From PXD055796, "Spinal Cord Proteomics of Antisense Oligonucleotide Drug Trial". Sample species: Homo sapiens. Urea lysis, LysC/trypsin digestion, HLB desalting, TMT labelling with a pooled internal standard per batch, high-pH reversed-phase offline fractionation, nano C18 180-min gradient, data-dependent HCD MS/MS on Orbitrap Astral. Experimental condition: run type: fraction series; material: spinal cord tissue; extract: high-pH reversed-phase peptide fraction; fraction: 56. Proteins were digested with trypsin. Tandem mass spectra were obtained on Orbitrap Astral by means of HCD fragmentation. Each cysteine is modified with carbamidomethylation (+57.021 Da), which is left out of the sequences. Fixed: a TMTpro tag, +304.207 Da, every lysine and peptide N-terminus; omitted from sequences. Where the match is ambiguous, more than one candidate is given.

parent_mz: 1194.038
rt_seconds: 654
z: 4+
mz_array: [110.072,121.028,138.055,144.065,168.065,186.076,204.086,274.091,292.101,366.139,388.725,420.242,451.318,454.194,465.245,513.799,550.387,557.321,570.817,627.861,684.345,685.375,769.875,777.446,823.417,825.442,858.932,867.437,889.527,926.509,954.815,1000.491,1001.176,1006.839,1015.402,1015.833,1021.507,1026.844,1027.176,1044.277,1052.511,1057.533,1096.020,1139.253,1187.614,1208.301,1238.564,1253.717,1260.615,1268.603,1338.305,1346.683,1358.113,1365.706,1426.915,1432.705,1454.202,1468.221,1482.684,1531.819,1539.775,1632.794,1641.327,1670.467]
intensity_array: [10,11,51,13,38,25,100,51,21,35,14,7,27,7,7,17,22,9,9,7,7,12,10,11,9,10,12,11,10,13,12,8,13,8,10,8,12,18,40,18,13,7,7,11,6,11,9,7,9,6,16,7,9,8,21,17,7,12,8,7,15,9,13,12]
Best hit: DGSIVIHNLDYSDNGTFTCDVK, glycosylated (about 1695 Da of glycan, composition uncertain) (prob. 90%)
Observed mass: 4772.123 Da
Labelled peaks: Imm-H at 110.072; HexNAc fragment oxonium at 138.055; HexNAc fragment oxonium at 144.065; HexNAc-2H2O oxonium at 168.065; HexNAc-H2O oxonium at 186.076; HexNAc oxonium at 204.086; NeuAc-H2O oxonium at 274.091; NeuAc oxonium at 292.101; HexHexNAc oxonium at 366.139; b1 at 420.242; y1 at 451.318; b7++ at 513.799; y2 at 550.387; b8++ at 570.817; y4 at 825.442; b13-NH3++ at 858.932; b13++ at 867.437; b6 at 889.527; y5 at 926.509; Y0+++ at 1026.844; Y0+++ iso1 at 1027.176; b9 at 1253.717; b11 at 1531.819; Y0++ at 1539.775; Y1++ at 1641.327